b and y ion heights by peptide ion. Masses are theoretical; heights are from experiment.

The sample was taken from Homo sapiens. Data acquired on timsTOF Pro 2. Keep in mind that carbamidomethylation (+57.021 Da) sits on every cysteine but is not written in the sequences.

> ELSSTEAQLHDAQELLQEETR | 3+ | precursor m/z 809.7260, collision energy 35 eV
- [444.743,100.0%] <y_7 2+>
- [775.394,96.9%] <y_6>
- [1093.022,91.4%] <y_19 2+>
- [662.310,82.8%] <y_5>
- [770.350,80.5%] <b_14 2+>
- [330.166,78.1%] <b_3>
- [534.252,74.2%] <y_4>
- [666.326,71.1%] <y_11 2+>
- [608.812,70.3%] <y_10 2+>
- [734.855,64.8%] <y_12 2+>
- [705.828,64.1%] <b_13 2+>
- [947.463,62.5%] <b_17 2+>
- [791.397,61.7%] <y_13 2+>
- [606.281,60.2%] <b_11 2+>
- [888.479,57.0%] <y_7>
- [1049.506,54.7%] <y_18 2+>
- [855.426,53.9%] <y_14 2+>
- [890.945,51.6%] <y_15 2+>
- [1017.521,51.6%] <y_8>
- [1581.787,45.3%] <y_13>
- [405.209,37.5%] <y_3>
- [1149.564,36.7%] <y_20 2+>
- [1011.984,35.2%] <b_18 2+>
- [959.468,34.4%] <b_9>
- [647.288,31.2%] <b_6>
- [1005.990,25.8%] <y_17 2+>
- [955.466,18.0%] <y_16 2+>
- [718.325,14.8%] <b_7>
- [388.201,10.2%] <y_6 2+>
- [1331.644,10.2%] <y_11>
- [1216.617,8.6%] <y_10>

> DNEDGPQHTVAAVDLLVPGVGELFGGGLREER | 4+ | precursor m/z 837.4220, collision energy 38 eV
- [786.910,100.0%] <y_15 2+>
- [892.986,80.2%] <y_17 2+>
- [582.749,76.4%] <b_11 2+>
- [667.802,75.5%] <b_13 2+>
- [547.231,73.6%] <b_10 2+>
- [725.316,64.2%] <b_14 2+>
- [1056.576,60.4%] <y_20 2+>
- [738.384,58.5%] <y_14 2+>
- [781.858,57.6%] <b_15 2+>
- [1164.492,57.6%] <b_11>
- [836.444,56.6%] <y_16 2+>
- [838.400,56.6%] <b_16 2+>
- [618.268,54.7%] <b_12 2+>
- [1093.454,54.7%] <b_10>
- [949.528,48.1%] <y_18 2+>
- [1294.635,42.5%] <b_26 2+>
- [1237.614,41.5%] <b_24 2+>
- [936.460,40.6%] <b_18 2+>
- [510.765,37.7%] <y_9 2+>
- [1014.505,37.7%] <b_20 2+>
- [1262.649,37.7%] <y_11>

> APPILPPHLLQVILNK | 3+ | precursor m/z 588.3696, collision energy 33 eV
- [589.358,100.0%] <b_11 2+>
- [692.937,89.8%] <y_12 2+>
- [798.006,76.5%] <y_14 2+>
- [636.395,72.5%] <y_11 2+>
- [1384.867,64.3%] <y_12>
- [586.392,63.3%] <y_5>
- [827.535,55.1%] <y_7>
- [714.451,50.0%] <y_6>
- [487.324,43.9%] <y_4>
- [374.240,41.8%] <y_3>
- [1077.678,9.2%] <y_9>